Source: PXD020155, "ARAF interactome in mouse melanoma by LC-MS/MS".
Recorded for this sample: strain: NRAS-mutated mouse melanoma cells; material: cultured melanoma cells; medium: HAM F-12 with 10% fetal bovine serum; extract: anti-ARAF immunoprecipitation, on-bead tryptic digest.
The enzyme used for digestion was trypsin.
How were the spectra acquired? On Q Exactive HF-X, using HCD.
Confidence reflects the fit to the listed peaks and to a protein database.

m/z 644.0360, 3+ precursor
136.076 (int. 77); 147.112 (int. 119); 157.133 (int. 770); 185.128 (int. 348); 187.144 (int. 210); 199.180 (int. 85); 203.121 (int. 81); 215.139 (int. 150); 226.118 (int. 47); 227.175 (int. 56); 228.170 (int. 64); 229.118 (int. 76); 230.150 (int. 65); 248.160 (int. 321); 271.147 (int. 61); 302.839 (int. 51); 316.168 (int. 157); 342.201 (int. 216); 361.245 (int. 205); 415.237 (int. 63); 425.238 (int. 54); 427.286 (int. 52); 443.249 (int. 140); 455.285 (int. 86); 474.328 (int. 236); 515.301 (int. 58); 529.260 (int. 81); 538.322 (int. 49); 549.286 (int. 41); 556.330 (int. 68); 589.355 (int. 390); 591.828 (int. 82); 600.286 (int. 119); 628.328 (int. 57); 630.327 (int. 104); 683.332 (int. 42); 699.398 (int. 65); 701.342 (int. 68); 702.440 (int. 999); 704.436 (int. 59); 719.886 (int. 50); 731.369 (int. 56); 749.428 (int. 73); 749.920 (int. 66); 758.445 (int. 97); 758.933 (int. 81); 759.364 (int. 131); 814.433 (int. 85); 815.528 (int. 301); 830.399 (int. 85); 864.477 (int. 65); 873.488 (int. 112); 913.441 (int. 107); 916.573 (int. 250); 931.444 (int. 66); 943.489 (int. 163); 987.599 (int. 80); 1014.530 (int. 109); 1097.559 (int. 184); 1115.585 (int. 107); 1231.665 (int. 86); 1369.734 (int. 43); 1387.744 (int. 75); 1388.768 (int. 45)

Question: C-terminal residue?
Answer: It is lysine (K).

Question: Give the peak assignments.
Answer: 147.112 [y1], 157.133 [a2], 185.128 [b2], 187.144 [internal-TI-CO], 199.180 [internal-II-CO], 215.139 [internal-TI], 227.175 [internal-II], 228.170 [internal-VK], 229.118 [internal-ID], 230.150 [y2-H2O], 248.160 [y2], 316.168 [b3], 342.201 [internal-IID], 361.245 [y3], 415.237 [b4], 443.249 [internal-TIID], 455.285 [internal-IIDI], 474.328 [y4], 549.286 [b11-H2O++], 589.355 [y5], 702.440 [y6], 719.886 [b14-H2O++], 749.428 [y14-H2O++], 749.920 [y14-NH3++], 758.445 [y14++], 815.528 [y7], 864.477 [y16-H2O++], 873.488 [y16++], 916.573 [y8], 943.489 [b9], 987.599 [y9], 1014.530 [b10], 1097.559 [b11-H2O], 1115.585 [b11], 1231.665 [y11]

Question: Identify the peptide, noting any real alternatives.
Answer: AIMVKGVDEATIIDILTK
Confidence: 99%

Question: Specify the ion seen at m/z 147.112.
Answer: The peak at m/z 147.112 is the ion y1, which here means the last residue (K), charge 1+.

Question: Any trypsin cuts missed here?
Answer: 1: after K5.

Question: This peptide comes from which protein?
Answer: Annexin A1 (Anxa1, P10107), residues 54 to 71.

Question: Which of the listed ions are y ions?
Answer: y1, y2, y3, y4, y5, y6, y7, y8, y9, y11, y14 and y16.